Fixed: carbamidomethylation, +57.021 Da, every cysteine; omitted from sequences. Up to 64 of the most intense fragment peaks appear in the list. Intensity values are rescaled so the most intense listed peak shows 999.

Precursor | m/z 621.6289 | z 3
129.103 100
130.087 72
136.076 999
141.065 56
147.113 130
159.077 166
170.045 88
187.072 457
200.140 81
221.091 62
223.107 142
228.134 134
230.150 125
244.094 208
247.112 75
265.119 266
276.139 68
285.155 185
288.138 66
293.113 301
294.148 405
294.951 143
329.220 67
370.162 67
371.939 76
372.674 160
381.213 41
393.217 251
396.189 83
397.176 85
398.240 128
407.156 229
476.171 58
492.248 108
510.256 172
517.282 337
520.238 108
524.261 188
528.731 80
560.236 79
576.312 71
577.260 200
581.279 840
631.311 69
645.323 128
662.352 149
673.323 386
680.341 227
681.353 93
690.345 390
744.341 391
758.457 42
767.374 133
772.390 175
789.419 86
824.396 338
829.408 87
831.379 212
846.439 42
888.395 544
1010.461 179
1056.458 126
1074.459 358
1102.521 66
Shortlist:
1. YENLGLVGEGSYGMVM[Oxidation]K	0.99
Molecular formula: C81H127N19O27S2
Theoretical neutral mass: 1861.8590 Da
Error: +3.1 ppm
Explained intensity: 88%
Cleavages seen: 15 of 16
Protein match: Cyclin-dependent kinase-like 2 (CDKL2, Q92772)
Taxon: Homo sapiens
Measured neutral mass: 1861.865 Da
Order not fixed by the main ion series: Y1-E2
Labelled peaks: 129.103 -> y1-H2O; 130.087 -> y1-NH3; 136.076 -> Y immonium; 147.113 -> y1; 159.077 -> int GE-CO; 187.072 -> int GE; 200.140 -> int NL-CO; 221.091 -> int YG; 228.134 -> int NL; 230.150 -> y2-CH4SO; 244.094 -> int EN; 247.112 -> int VM[Oxidation]; 265.119 -> a2; 276.139 -> y2-H2O; 285.155 -> int NLG; 288.138 -> int GMV; 293.113 -> b2; 294.148 -> y2; 329.220 -> y3-CH4SO; 372.674 -> y6++; 393.217 -> y3; 398.240 -> int NLGL; 407.156 -> b3; 492.248 -> a4; 517.282 -> y5-CH4SO; 520.238 -> b4; 524.261 -> y4; 528.731 -> y10-H2O++; 560.236 -> b5-NH3; 577.260 -> b5; 581.279 -> y5; 662.352 -> a6; 673.323 -> b6-NH3; 680.341 -> y6-CH4SO; 690.345 -> b6; 744.341 -> y6; 767.374 -> y7-CH4SO; 772.390 -> b7-NH3; 789.419 -> b7; 824.396 -> y8-CH4SO; 829.408 -> b8-NH3; 831.379 -> y7; 846.439 -> b8; 888.395 -> y8; 1010.461 -> y10-CH4SO; 1056.458 -> y10-H2O; 1074.459 -> y10

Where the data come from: The sample originates from Homo sapiens. The protease used was trypsin. Frag. method: HCD.